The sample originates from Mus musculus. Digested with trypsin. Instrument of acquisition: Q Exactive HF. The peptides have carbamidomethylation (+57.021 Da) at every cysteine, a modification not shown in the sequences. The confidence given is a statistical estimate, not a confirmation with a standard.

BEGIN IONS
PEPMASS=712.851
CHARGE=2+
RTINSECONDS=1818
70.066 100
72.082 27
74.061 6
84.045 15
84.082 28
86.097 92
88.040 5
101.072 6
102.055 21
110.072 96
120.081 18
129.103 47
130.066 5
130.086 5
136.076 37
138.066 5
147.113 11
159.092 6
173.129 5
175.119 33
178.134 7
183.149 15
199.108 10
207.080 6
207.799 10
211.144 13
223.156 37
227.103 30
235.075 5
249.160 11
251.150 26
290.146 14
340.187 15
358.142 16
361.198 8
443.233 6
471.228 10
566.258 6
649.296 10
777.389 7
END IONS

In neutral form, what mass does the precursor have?
Applying (m/z − 1.00728) × 2 yields 1423.687 Da.

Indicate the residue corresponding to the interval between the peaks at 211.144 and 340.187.
The difference is 129.043, which corresponds to glutamate (E), residue mass 129.043.

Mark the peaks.
70.07 immonium P, 84.05 immonium E-H2O, 84.08 immonium K-NH3, 86.10 immonium L/I, 88.04 immonium D, 102.06 immonium E, 120.08 immonium F, 175.12 y1, 183.15 a2, 211.14 b2, 290.15 y2, 340.19 b3, 358.14 PEM internal, 443.23 a4, 471.23 b4, 566.26 y4, 649.30 y5-CH4SO, 777.39 y6-CH4SO

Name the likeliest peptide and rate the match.
1. LPEMLKM(+15.99)FEDR, very likely
2. LPEM(+15.99)LKMFEDR, long shot
The peaks do not settle the modification site.

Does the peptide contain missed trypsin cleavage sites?
missed=1; after K6.

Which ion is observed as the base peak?
The m/z 70.066 peak is immonium P, meaning the immonium ion of proline.

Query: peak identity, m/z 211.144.
Peak m/z 211.144 -> b2: the first 2 residues (LP), charge 1+.

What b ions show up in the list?
b2, b3 and b4.